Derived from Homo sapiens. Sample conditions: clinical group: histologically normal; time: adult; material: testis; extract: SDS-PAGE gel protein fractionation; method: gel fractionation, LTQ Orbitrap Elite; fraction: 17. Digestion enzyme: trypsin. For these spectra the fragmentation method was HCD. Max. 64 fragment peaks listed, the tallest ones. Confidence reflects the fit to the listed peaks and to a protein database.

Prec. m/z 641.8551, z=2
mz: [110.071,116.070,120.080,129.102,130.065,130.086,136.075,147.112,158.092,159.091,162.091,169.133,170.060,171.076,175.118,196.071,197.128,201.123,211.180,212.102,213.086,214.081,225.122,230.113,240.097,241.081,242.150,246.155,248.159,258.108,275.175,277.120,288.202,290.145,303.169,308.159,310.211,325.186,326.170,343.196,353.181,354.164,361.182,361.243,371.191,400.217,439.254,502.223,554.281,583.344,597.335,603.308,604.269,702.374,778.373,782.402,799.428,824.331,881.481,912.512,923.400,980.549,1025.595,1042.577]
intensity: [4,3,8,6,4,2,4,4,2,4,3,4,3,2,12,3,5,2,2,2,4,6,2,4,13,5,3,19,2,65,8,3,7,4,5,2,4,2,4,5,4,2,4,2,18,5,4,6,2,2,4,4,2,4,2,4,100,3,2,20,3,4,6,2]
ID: (ac)-TNIIPVIEDAR
Chance of being right: 80%
Other contenders: (ac)-TNIIPVLEDAR [15%]
Peak labels under the best match: 799.428 [y7], 258.108 [b2], 912.512 [y8], 246.155 [y2], 371.191 [b3], 240.097 [b2-H2O], 175.118 [y1], 1025.595 [y9], 241.081 [b2-NH3], 400.217 [y7++], 343.196 [a3], 197.128 [int PV], 353.181 [b3-H2O], 603.308 [y5], 361.182 [y3], 169.133 [int PV-CO], 230.113 [a2], 702.374 [y6], 310.211 [int IPV], 439.254 [int PVIE], 782.402 [y7-NH3], 116.070 [a1], 354.164 [b3-NH3], 158.092 [y1-NH3], 554.281 [int PVIED]